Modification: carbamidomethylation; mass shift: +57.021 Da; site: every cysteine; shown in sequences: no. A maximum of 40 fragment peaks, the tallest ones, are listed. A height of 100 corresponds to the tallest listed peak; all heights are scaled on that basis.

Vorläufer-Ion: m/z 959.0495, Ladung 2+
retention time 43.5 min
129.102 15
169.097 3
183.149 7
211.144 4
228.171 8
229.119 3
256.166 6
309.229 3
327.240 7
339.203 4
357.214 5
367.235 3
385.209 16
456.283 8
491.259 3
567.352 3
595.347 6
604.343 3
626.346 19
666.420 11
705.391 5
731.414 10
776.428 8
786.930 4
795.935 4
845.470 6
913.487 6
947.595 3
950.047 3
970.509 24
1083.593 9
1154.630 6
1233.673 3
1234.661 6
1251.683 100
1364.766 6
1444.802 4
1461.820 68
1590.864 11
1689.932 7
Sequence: VKVEPIPAIGHATLGTASR, confident
Modifications: none
Formula: C85H145N25O25
Intensity explained: 87%
Bonds covered: 13 of 18
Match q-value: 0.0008
Protein: Forkhead box protein K2 (FOXK2, Q01167)
Residues: 526-544
Measured neutral mass: 1916.084 Da
Residues the ladder does not order: V1-K2, G15-R19
Peak identities: y5 = 491.259 | y6 +L = 604.343 | y7 +T = 705.391 | y8 +A = 776.428 | y9 +H = 913.487 | y10 +G = 970.509 | y11 +I = 1083.593 | y12 +A = 1154.630 | y13 +P = 1251.683 | y13++ = 626.346 | y14 +I = 1364.766 | y15 +P = 1461.820 | y15++ = 731.414 | y16 +E = 1590.864 | y16++ = 795.935 | y17 +V = 1689.932 | y17++ = 845.470 | b2 +VK = 228.171 | b3 +V = 327.240 | b4 +E = 456.283 | b6 +PI = 666.420 | b9 +PAI = 947.595 | y13-H2O = 1233.673 | y13-NH3 = 1234.661 | y15-NH3 = 1444.802 | y16-H2O++ = 786.930 | b2-NH3 = 211.144 | b3-H2O = 309.229 | precursor-H2O++ = 950.047 | internal-PA = 169.097 | internal-VE = 229.119 | internal-PAIG = 339.203 | internal-KVE = 357.214

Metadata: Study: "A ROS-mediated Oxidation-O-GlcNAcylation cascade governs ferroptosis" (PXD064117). Organism: Homo sapiens. Conditions of this sample: material: immunoprecipitated FOXK2 protein; extract: FOXK2 immunoprecipitation, S-Trap digest. Protease used: trypsin. Setup: Orbitrap Fusion Lumos, HCD.